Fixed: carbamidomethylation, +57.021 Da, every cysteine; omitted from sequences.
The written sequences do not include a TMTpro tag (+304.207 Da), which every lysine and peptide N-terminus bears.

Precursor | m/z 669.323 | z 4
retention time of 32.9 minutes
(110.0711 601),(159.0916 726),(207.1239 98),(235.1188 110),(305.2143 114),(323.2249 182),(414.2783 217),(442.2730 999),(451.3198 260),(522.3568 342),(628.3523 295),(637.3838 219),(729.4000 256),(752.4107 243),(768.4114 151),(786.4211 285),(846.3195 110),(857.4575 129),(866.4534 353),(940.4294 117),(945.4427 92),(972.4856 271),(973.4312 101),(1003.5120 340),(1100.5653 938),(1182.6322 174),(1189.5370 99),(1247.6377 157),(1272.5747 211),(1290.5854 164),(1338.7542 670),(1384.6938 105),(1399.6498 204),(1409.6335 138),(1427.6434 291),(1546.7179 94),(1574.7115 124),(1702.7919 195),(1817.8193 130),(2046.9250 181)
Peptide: HWTGADCGTHFPHNDDAK
Certainty: confident
Not ruled out: none in contention
Modifications: only the fixed ones
Formula: C104[13C]14H170N30[15N]4O35S
Calculated monoisotopic mass: 2673.2640 Da
Backbone bonds with an ion: 16 of 17
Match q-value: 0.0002
Residues whose order the peaks leave open: C7-G8
Peak labels: imm. H (110.07) | imm. W (159.09) | int PH-28 (207.12) | int PH (235.12) | cleaved tag (305.21) | a1 (414.28) | b1 (442.27) | y1 (451.32) | y2 (522.36) | b2 (628.35) | y3 (637.38) | b3 (729.40) | y4 (752.41) | b4-18 (768.41) | b4 (786.42) | b5 (857.46) | y5 (866.45) | b6 (972.49) | y6 (1003.51) | y7 (1100.57) | b8 (1189.54) | y8 (1247.64) | b9-18 (1272.57) | b9 (1290.59) | y9 (1384.69) | a10 (1399.65) | b10-18 (1409.63) | b10 (1427.64) | a11 (1546.72) | b11 (1574.71) | y12 (1702.79) | y13 (1817.82) | y16 (2046.93)

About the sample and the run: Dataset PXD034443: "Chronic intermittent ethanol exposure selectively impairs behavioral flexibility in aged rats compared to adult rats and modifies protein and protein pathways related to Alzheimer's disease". Organism: Rattus norvegicus. Recorded for this sample: material: hippocampus; time: young adult (8 weeks old at start); tmt mix: ethanol gavage and water gavage rats; fraction: 21. The sample was digested using trypsin. The experiment used Q Exactive HF as its mass spectrometer.